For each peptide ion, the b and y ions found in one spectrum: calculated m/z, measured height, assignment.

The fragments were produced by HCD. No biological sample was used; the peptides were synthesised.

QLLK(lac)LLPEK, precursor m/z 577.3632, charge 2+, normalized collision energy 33
• 147.113 28 (y1)
• 242.150 10 (b2)
• 276.155 6 (y2)
• 355.234 10 (b3)
• 373.208 100 (y3)
• 400.250 2 (y6^2)
• 486.292 20 (y4)
• 555.350 3 (b4)
• 599.376 19 (y5)
• 799.492 20 (y6)
• 912.576 17 (y7)

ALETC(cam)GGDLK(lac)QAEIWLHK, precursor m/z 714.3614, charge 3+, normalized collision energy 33
• 147.113 39 (y1)
• 185.128 100 (b2)
• 284.172 89 (y2)
• 314.171 23 (b3)
• 397.256 32 (y3)
• 583.335 73 (y4)
• 612.840 11 (y9^2)
• 669.382 11 (y10^2)
• 696.419 30 (y5)
• 783.917 27 (y13^2)
• 825.462 39 (y6)
• 896.499 77 (y7)
• 1024.557 80 (y8)
• 1224.674 41 (y9)
• 1337.758 16 (y10)
• 1566.828 7 (y13)

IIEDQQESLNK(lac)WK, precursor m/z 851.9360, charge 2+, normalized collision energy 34
• 147.113 28 (y1)
• 227.175 90 (b2)
• 333.192 58 (y2)
• 356.218 14 (b3)
• 471.245 16 (b4)
• 533.308 62 (y3)
• 599.304 8 (b5)
• 647.351 62 (y4)
• 760.435 35 (y5)
• 847.467 100 (y6)
• 976.510 72 (y7)
• 1104.568 43 (y8)
• 1232.627 19 (y9)
• 1347.654 49 (y10)
• 1476.697 63 (y11)
• 1589.781 6 (y12)

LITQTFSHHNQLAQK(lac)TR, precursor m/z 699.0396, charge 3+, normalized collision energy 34
• 175.119 21 (y1)
• 227.175 34 (b2)
• 476.283 8 (y3)
• 584.315 24 (y9^2)
• 604.341 15 (y4)
• 652.845 20 (y10^2)
• 675.378 39 (y5)
• 696.361 28 (y11^2)
• 769.895 17 (y12^2)
• 788.462 19 (y6)
• 820.419 56 (y13^2)
• 884.448 8 (y14^2)
• 916.521 12 (y7)
• 934.972 100 (y15^2)
• 991.514 8 (y16^2)
• 1030.564 53 (y8)
• 1167.623 40 (y9)
• 1304.682 11 (y10)

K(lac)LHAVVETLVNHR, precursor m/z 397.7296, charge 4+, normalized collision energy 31
• 156.593 4 (y2^2)
• 175.119 27 (y1)
• 213.614 10 (y3^2)
• 226.137 9 (b3^2)
• 247.145 1 (y6^3)
• 261.655 4 (b4^2)
• 263.148 15 (y4^2)
• 290.159 1 (y7^3)
• 311.190 16 (b5^2)
• 312.178 26 (y2)
• 314.207 4 (b2)
• 319.690 10 (y5^2)
• 323.182 4 (y8^3)
• 356.205 2 (y9^3)
• 360.724 6 (b6^2)
• 370.214 18 (y6^2)
• 379.884 1 (y10^3)
• 388.233 1 (b10^3)
• 425.245 10 (b7^2)
• 425.570 2 (y11^3)
• 426.221 100 (y3)
• 434.735 15 (y7^2)
• 451.266 35 (b3)
• 463.265 3 (y12^3)
• 471.933 1 (b12^3)
• 475.769 14 (b8^2)
• 484.270 18 (y8^2)
• 522.303 27 (b4)
• 525.289 64 (y4)
• 533.804 2 (y9^2)
• 569.322 4 (y10^2)
• 621.372 43 (b5)
• 637.852 1 (y11^2)
• 638.373 18 (y5)
• 720.440 14 (b6)
• 739.421 20 (y6)
• 849.483 19 (b7)
• 868.464 8 (y7)
• 950.531 6 (b8)
• 967.532 1 (y8)
• 1066.600 1 (y9)